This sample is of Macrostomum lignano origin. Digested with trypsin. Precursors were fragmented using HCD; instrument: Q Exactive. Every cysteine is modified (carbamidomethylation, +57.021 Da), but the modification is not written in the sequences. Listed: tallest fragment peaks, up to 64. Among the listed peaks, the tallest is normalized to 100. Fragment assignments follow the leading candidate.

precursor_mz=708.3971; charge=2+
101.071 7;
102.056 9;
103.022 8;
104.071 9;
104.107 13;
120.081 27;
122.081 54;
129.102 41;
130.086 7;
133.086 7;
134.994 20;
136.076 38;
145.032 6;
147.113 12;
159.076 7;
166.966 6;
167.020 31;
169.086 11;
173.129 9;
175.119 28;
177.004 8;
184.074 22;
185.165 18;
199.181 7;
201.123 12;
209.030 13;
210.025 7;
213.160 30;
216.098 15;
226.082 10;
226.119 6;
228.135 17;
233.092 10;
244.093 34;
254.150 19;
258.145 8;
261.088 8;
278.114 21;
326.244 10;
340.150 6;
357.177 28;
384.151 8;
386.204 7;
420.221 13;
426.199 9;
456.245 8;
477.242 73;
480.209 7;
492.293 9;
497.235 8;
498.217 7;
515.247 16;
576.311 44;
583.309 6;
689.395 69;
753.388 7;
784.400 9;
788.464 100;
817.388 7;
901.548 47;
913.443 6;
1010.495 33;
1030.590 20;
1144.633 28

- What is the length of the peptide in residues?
  14 residues in total.

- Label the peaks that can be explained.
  {"y1 +R": 175.12, "y4 +GST": 420.22, "y5 +G": 477.24, "y6 +V": 576.31, "y7 +L": 689.40, "y8 +V": 788.46, "y9 +I": 901.55, "y10 +E": 1030.59, "y11 +N": 1144.63, "b2 +AS": 159.08, "b4 +IN": 386.20, "b5 +E": 515.25, "b3-H2O": 254.15, "b5-H2O": 497.24, "b5-NH3": 498.22, "internal-SI-CO": 173.13, "internal-IV-CO": 185.17, "internal-SI": 201.12, "internal-IV": 213.16, "internal-NE-CO": 216.10, "internal-NE-H2O": 226.08, "internal-IN": 228.14, "internal-NE": 244.09, "internal-IVL": 326.24, "internal-INE": 357.18, "internal-NEIV": 456.25, "E immonium": 102.06}

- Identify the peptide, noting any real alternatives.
    ASINEIVLVGGSTR, 99%